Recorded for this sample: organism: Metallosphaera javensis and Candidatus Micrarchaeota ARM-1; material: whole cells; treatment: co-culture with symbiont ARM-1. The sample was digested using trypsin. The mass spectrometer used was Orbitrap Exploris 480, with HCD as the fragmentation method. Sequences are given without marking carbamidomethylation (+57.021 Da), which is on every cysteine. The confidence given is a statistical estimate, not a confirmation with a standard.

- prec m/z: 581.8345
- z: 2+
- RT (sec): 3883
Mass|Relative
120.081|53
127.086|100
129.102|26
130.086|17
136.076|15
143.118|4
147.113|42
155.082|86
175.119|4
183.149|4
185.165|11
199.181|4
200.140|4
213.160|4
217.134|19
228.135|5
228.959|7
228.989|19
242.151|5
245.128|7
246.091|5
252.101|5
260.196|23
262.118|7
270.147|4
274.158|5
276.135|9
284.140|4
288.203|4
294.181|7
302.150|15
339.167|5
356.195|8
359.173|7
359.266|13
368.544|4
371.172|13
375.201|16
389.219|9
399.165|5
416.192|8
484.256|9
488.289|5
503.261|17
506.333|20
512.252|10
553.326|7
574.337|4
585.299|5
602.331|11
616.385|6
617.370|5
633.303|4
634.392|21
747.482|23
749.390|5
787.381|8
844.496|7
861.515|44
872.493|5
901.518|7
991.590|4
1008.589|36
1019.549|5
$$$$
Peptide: GPFNLQFVIK (confidence 99%)
PTMs: none; Elemental formula: C57H87N13O13; Monoisotopic mass: 1161.6546 Da; Mass error: -0.2 ppm; Backbone bonds with an ion: 9 of 9; Residues the ladder does not order: none
Annotation: 147.113: y1, 260.196: y2, 359.266: y3, 506.333: y4, 634.392: y5, 747.482: y6, 861.515: y7, 1008.589: y8, 553.326: y9++, 155.082: b2, 302.150: b3, 416.192: b4, 129.102: y1-H2O, 130.086: y1-NH3, 617.370: y5-NH3, 844.496: y7-NH3, 284.140: b3-H2O, 399.165: b4-NH3, 512.252: b5-NH3, 787.381: b7-NH3, 127.086: a2, 274.158: a3, 185.165: VI-CO internal, 200.140: NL-CO internal, 213.160: VI internal, 217.134: PF-CO internal, 228.135: NL internal, 242.151: LQ internal, 245.128: PF internal, 262.118: FN internal, 276.135: QF internal, 356.195: NLQ internal, 359.173: PFN internal, 375.201: FNL internal, 389.219: LQF internal, 488.289: LQFV internal, 503.261: FNLQ internal, 120.081: imm. F